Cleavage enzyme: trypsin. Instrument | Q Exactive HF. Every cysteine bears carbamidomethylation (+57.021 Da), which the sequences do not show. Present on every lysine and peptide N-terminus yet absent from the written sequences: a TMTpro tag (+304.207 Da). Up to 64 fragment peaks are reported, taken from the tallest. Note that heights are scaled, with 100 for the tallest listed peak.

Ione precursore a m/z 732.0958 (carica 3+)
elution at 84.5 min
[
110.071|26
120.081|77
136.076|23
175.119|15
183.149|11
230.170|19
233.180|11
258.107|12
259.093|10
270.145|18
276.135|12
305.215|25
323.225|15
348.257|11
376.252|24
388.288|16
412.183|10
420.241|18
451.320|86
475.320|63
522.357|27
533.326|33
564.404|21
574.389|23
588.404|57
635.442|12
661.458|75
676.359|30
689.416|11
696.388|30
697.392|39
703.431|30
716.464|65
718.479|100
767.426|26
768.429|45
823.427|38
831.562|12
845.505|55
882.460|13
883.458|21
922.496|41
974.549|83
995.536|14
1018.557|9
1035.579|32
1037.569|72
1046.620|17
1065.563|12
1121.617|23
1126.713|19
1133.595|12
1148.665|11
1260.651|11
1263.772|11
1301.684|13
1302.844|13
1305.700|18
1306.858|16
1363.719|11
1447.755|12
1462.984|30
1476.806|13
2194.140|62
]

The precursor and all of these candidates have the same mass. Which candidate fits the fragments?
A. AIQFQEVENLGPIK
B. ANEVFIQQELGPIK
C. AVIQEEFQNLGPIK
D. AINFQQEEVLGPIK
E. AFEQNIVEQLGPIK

AVIQEEFQNLGPIK, labeled C. Matching b and y ions: 8 for A, 8 for B, 14 for C, 8 for D and 8 for E.

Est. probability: 99%
What each peak is: 120.081 (imm. F), 258.107 (int QE), 259.093 (int EE), 276.135 (int FQ), 305.215 (cleaved tag), 348.257 (a1), 376.252 (b1), 451.320 (y1), 475.320 (b2), 564.404 (y2), 588.404 (b3), 661.458 (y3), 716.464 (b4), 718.479 (y4), 831.562 (y5), 845.505 (b5), 974.549 (b6), 1121.617 (b7), 1363.719 (b9), 1476.806 (b10)